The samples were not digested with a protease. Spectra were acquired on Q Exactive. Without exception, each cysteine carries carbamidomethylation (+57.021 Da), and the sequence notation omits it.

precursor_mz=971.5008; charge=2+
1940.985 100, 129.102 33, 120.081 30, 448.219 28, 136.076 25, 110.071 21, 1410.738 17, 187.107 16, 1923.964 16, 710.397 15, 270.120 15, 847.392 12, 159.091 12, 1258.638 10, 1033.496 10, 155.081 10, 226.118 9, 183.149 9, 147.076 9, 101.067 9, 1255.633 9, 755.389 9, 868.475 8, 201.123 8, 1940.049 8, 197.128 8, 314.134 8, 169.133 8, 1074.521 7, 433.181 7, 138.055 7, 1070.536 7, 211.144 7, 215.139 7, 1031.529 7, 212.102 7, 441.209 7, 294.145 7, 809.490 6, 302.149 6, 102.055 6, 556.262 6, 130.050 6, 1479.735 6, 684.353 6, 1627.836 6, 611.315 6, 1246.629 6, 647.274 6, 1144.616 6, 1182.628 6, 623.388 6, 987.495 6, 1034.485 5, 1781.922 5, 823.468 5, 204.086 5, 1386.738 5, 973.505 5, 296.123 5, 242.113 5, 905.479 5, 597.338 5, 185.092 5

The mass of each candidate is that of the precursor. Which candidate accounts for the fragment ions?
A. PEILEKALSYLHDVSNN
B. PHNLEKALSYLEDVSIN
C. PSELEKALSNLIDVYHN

Best fit: C

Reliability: very high
Peaks accounted for: 102.055 = imm(E) | 110.071 = imm(H) | 136.076 = imm(Y) | 185.092 = b2 | 270.120 = y2 | 296.123 = b3-H2O | 314.134 = b3 | 433.181 = y3 | 556.262 = b5 | 647.274 = y5 | 684.353 = b6 | 755.389 = b7 | 868.475 = b8 | 905.479 = b16 2+ | 987.495 = y8 | 1074.521 = y9 | 1182.628 = b11 | 1258.638 = y11 | 1386.738 = y12 | 1410.738 = b13